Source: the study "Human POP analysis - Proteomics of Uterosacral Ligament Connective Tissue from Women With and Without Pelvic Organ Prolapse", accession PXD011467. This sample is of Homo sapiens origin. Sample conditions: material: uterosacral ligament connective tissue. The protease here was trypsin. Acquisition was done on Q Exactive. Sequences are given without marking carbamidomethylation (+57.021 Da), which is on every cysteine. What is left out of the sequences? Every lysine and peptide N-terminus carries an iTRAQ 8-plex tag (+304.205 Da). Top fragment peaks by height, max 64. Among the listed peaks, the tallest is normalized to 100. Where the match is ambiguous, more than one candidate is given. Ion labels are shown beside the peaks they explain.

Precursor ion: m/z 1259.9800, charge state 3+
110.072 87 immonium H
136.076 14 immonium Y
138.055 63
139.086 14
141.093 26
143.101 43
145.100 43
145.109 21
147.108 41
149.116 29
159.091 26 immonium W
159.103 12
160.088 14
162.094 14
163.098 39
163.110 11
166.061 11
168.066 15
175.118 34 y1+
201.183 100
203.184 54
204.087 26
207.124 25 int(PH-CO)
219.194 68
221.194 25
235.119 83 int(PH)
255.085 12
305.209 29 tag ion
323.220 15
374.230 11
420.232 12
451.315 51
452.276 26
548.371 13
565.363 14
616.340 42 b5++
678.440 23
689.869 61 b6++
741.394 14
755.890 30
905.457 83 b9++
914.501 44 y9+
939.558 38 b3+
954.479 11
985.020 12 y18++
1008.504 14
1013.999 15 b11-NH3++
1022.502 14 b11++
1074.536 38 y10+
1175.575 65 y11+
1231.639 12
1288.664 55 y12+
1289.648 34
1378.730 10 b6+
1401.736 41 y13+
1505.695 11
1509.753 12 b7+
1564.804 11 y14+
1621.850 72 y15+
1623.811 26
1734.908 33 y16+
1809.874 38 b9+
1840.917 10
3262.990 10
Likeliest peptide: SKDYEFMWNPHLGYILTCPSNLGTGLR (0.99)
Error: -2.3 ppm
Backbone bonds with an ion: 14 of 26
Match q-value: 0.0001
Protein: Creatine kinase B-type (CKB, P12277)
Location: 266-292
Precursor neutral mass: 3776.918 Da
Residues the ladder does not order: S1-D3, Y4-E5, W8-N9, P10-H11, P19-L26